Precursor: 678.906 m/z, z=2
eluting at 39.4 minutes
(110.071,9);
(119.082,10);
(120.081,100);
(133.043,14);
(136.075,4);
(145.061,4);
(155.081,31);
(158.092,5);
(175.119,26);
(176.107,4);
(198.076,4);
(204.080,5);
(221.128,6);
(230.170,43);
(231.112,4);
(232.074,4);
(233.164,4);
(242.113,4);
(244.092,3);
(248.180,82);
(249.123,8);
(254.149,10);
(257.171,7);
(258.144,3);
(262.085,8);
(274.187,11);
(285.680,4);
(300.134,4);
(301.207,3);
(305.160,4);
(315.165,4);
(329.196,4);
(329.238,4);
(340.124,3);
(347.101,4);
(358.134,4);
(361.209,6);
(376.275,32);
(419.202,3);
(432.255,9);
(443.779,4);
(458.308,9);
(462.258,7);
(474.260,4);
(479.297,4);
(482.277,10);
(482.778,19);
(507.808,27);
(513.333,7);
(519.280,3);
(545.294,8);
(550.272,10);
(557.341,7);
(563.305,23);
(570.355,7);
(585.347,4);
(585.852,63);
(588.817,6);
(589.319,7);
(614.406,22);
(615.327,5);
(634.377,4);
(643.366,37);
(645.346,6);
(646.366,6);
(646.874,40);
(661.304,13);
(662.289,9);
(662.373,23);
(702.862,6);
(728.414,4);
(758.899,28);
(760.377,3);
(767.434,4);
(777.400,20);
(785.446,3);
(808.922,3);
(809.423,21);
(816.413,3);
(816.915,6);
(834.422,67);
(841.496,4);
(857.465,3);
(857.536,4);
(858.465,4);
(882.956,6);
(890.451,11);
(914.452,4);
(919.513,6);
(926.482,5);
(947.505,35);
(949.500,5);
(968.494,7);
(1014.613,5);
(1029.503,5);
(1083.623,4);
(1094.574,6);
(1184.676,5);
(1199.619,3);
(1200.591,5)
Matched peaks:
- y1, 175.119
- y2, 274.187
- b1, 301.207
- b5, 615.327
- b6, 728.414
- b7, 841.496
- b9, 1083.623
- y1-NH3, 158.092
- whole tag, 230.170
Peptide call: [TMT6plex]-AAGADIIIEVR
Est. probability: 0.90
PTMs: a TMT 6/10/11-plex tag on the N-terminus
Molecular formula: C57[13C]4H106N15[15N]O18
Monoisotopic mass: 1355.7976 Da
Taxon: Oceanidesulfovibrio marinus
Observed mass: 1355.797 Da

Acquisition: Sample species: Oceanidesulfovibrio marinus. Sample conditions: run type: fraction series; strain: CS1; material: cells. Protease: trypsin. The spectra come from Q Exactive Plus, and fragmentation was by HCD.